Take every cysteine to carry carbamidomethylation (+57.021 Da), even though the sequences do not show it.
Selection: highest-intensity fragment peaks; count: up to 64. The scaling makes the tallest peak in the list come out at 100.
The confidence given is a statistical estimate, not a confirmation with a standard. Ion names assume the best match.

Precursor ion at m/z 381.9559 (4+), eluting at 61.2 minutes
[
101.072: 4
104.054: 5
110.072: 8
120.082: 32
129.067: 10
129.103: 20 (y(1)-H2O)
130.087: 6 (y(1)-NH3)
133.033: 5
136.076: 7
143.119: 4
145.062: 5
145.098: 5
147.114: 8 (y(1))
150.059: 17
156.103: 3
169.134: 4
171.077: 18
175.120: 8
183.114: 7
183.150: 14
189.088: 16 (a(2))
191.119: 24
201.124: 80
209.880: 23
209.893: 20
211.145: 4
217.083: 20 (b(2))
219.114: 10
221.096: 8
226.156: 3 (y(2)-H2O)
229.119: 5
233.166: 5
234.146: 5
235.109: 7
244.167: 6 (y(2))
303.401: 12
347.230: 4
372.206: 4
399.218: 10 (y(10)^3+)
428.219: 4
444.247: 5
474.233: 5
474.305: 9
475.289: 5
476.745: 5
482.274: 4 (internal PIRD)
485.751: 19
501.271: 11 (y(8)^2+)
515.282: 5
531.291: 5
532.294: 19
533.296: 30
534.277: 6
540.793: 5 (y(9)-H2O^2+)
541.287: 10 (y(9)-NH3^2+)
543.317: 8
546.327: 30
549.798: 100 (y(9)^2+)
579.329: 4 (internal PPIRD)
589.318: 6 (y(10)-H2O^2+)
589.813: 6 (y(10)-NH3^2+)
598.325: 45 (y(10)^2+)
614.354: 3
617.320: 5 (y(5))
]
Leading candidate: TDLPPIRDGCRPK
Confidence: 99%
Molecular formula: C64H109N21O20S; Monoisotopic mass: 1523.7878 Da; Precursor error: +4.4 ppm; Matched intensity: 35%; Source protein: NADH dehydrogenase [ubiquinone] 1 alpha subcomplex subunit 12 (ND-B17.2, Q9VQD7); Protein positions: 92-104; Order not fixed by the main ion series: T1-D2, I6-D8, G9-R11

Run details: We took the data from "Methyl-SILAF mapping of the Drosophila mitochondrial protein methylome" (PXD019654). Sample organism: Drosophila melanogaster. Proteins were digested with trypsin. Ions fragmented via HCD.